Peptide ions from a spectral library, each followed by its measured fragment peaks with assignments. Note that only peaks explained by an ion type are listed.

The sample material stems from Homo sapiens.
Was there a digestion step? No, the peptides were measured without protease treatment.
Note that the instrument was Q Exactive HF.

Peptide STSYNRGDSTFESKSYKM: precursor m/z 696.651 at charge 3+
[150.058,24] y(1)
[161.092,54] a(2)
[171.076,33] b(2)-H2O
[189.087,48] b(2)
[258.108,20] b(3)-H2O
[278.153,21] y(2)
[372.194,10] y(6)++
[441.217,10] y(3)
[528.252,19] y(4)
[656.339,12] y(5)
[743.374,42] y(6)
[825.376,14] y(14)++
[854.393,18] y(7)-H2O
[872.414,39] y(7)
[881.373,33] b(8)
[906.919,21] y(15)++
[941.425,16] y(16)-H2O++
[950.433,100] y(16)++
[968.412,14] b(9)
[969.946,10] b(17)++
[970.447,15] b(17)++ M+1
[1002.469,10] y(8)-NH3
[1019.483,21] y(8)
[1051.446,13] b(10)-H2O
[1069.470,30] b(10)
[1216.539,13] b(11)
[1345.542,18] b(12)
Match confidence: secure, 99%

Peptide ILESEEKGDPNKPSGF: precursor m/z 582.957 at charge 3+
[157.097,7] int PS-CO
[166.087,6] y(1)
[185.090,14] int PS
[189.086,7] int ES-CO
[199.071,6] int ES-H2O
[199.180,100] a(2)
[212.103,7] int PN
[215.137,8] int LE-CO
[217.082,10] int ES
[223.107,5] y(2)
[227.174,38] b(2)
[240.134,13] int EK-H2O
[241.082,5] int EE-H2O
[243.133,11] int LE
[258.145,4] int EK
[259.093,5] int EE
[301.151,3] int KGD
[310.140,5] y(3)
[328.114,8] int ESE-H2O
[340.197,18] int PNK
[346.126,6] int ESE
[373.695,6] y(7)++
[389.182,4] y(4)-H2O
[407.191,65] y(4)
[430.191,5] int EKGD
[523.763,6] y(10)++
[524.268,8] y(10)++ M+1
[535.293,11] y(5)
[579.287,5] y(11)-H2O++
[588.281,7] y(11)++
[644.303,4] y(12)-NH3++
[687.325,5] y(13)-H2O++
[696.326,28] y(13)++
[729.353,8] y(7)-NH3
[746.381,57] y(7)
[751.849,17] y(14)-H2O++
[760.849,37] y(14)++
[817.390,26] y(15)++
[918.429,17] y(9)
[1046.510,7] y(10)
Match confidence: secure, 99%

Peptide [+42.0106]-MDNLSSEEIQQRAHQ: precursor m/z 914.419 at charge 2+
[146.063,14] a(1)
[147.076,13] y(1)
[174.058,39] b(1)
[200.139,7] int NL-CO
[202.082,16] int DN-CO
[209.104,6] int AH
[228.136,5] int NL
[230.077,72] int DN
[284.135,30] y(2)
[289.085,25] b(2)
[355.175,10] y(3)
[375.131,20] a(3)
[403.128,100] b(3)
[430.194,5] int DNLS
[488.216,18] a(4)
[511.273,23] y(4)
[516.212,68] b(4)
[569.782,5] y(9)++
[586.213,17] b(5)-NH3
[603.243,29] b(5)
[622.303,8] y(5)-NH3
[639.333,33] y(5)
[656.815,19] y(11)++
[672.264,7] b(6)-H2O
[750.361,13] y(6)-NH3
[767.390,57] y(6)
[770.383,17] y(13)++
[801.301,8] b(7)-H2O
[818.894,7] y(14)-H2O++
[819.372,8] y(14)-NH3++
[827.891,22] y(14)++
[841.385,15] b(14)++
[880.475,38] y(7)
[905.903,36] p-NH3++
[948.357,5] b(8)
[991.497,5] y(8)-H2O
[992.493,10] y(8)-NH3
[1009.515,41] y(8)
[1138.559,33] y(9)
[1225.595,60] y(10)
Match confidence: secure, 99%

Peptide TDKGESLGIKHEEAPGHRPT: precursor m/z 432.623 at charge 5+
[159.078,5] int GE-CO
[187.072,6] int GE
[189.088,5] a(2)
[217.079,6] b(2)
[217.120,10] y(2)
[226.119,12] int APG
[244.128,5] int DK
[255.641,25] y(4)++
[267.110,10] int HE
[309.640,6] b(6)++
[327.169,5] b(3)-H2O
[332.681,100] y(6)++
[351.188,4] int GHR
[368.203,18] y(7)++
[373.220,15] y(3)
[377.519,14] y(10)+++
[384.186,13] b(4)-H2O
[402.202,14] b(4)
[420.215,12] y(11)+++
[429.018,6] p-H2O^5
[430.197,5] int DKGE
[448.243,10] int PGHR
[476.918,62] y(13)+++
[497.241,6] y(9)++
[510.277,26] y(4)
[513.234,5] b(5)-H2O
[514.611,10] y(14)+++
[531.248,9] b(5)
[543.626,5] y(15)+++
[565.773,49] y(10)++
[567.299,50] y(5)
[600.263,20] b(6)-H2O
[605.648,12] y(17)+++
[618.271,31] b(6)
[629.817,18] y(11)++
[664.353,82] y(6)
[714.873,14] y(13)++
[735.388,13] y(7)
[864.425,10] y(8)
[993.463,9] y(9)
Match confidence: secure, 99%

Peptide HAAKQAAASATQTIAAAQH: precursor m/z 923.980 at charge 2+
[156.076,100] y(1)
[200.138,8] int AK
[209.103,64] b(2)
[262.132,24] b(3)-H2O
[266.125,23] y(2)-H2O
[267.112,31] y(2)-NH3
[280.145,16] b(3)
[284.136,15] y(2)
[355.171,29] y(3)
[408.234,19] b(4)
[426.212,32] y(4)
[497.248,43] y(5)
[518.282,26] b(5)-H2O
[607.328,22] b(6)
[619.310,12] b(13)++
[678.369,17] b(7)
[711.374,21] y(7)
[749.408,22] b(8)
[940.475,13] y(9)
[1098.533,31] y(11)
[1237.632,13] b(13)
[1240.620,24] y(13)
[1311.652,20] y(14)
[1421.711,21] y(15)-H2O
[1422.677,28] y(15)-NH3
[1492.781,14] b(16)
[1563.812,18] b(17)
[1638.841,14] y(17)
[1691.879,23] b(18)
Match confidence: secure, 99%